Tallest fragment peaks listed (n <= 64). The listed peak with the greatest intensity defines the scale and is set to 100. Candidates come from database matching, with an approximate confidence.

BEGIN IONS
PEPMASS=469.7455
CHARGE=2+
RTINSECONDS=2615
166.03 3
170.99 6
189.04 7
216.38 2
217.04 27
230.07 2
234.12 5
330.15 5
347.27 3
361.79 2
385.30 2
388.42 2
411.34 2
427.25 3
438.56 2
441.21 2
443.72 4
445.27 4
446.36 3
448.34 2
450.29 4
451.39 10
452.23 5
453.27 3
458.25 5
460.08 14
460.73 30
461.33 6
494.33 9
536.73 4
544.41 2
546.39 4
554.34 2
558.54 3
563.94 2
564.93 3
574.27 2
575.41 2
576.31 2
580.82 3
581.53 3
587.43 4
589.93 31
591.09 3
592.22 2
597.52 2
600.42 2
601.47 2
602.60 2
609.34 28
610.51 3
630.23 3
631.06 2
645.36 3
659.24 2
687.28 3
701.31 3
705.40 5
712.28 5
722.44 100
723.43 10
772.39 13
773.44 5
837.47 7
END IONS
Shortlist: {"TDLDFISK": "99%"}
Molecular formula: C42H67N9O15
Fragment ions: 189.04: a2, 217.04: b2, 234.12: y2, 330.15: b3, 347.27: y3, 427.25: b4-H2O, 445.27: b4, 460.73: p-H2O++, 494.33: y4, 574.27: b5-H2O, 609.34: y5, 610.51: y5 iso1, 687.28: b6-H2O, 722.44: y6, 723.43: y6 iso1, 837.47: y7

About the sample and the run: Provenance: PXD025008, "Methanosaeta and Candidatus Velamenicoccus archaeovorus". Conditions of this sample: run type: fraction series; organism: Methanosaeta and Candidatus Velamenicoccus archaeovorus (enrichment culture); material: cells; medium: methanogenic medium with limonene as carbon source; fraction: gel slice 10. Protease used: trypsin. MS/MS on LTQ Orbitrap Velos, fragmentation by CID. Fragments were measured at unit resolution, so match them within 0.5 m/z.